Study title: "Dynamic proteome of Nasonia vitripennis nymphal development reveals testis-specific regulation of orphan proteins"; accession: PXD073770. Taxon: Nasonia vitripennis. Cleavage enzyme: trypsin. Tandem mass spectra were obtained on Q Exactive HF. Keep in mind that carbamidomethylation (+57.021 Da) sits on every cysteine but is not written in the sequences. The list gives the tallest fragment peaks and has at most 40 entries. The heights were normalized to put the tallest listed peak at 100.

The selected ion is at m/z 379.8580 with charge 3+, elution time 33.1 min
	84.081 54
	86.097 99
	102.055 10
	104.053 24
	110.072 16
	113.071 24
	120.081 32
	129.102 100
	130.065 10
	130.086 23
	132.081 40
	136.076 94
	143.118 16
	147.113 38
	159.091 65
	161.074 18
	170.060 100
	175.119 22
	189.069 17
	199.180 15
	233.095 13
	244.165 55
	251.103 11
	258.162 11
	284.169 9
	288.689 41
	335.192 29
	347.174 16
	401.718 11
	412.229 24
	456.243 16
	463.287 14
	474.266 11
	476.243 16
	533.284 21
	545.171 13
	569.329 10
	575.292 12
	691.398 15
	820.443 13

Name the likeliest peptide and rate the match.
1. WMEDLKTSK 99%

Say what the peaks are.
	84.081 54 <K-17 immonium>
	86.097 99 <L/I immonium>
	102.055 10 <E immonium>
	104.053 24 <M immonium>
	110.072 16 <?>
	113.071 24 <?>
	120.081 32 <?>
	129.102 100 <y1-18>
	130.065 10 <?>
	130.086 23 <y1-17>
	132.081 40 <?>
	136.076 94 <?>
	143.118 16 <?>
	147.113 38 <y1>
	159.091 65 <W immonium>
	161.074 18 <?>
	170.060 100 <?>
	175.119 22 <?>
	189.069 17 <?>
	199.180 15 <?>
	233.095 13 <?>
	244.165 55 <?>
	251.103 11 <?>
	258.162 11 <?>
	284.169 9 <?>
	288.689 41 <y5^2>
	335.192 29 <y3>
	347.174 16 <?>
	401.718 11 <y7-18^2>
	412.229 24 <?>
	456.243 16 <?>
	463.287 14 <y4>
	474.266 11 <?>
	476.243 16 <y8^2>
	533.284 21 <?>
	545.171 13 <?>
	569.329 10 <?>
	575.292 12 <?>
	691.398 15 <y6>
	820.443 13 <y7>

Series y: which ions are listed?
y1, y3, y4, y5, y6, y7 and y8.

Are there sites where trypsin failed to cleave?
n = 1; after K6.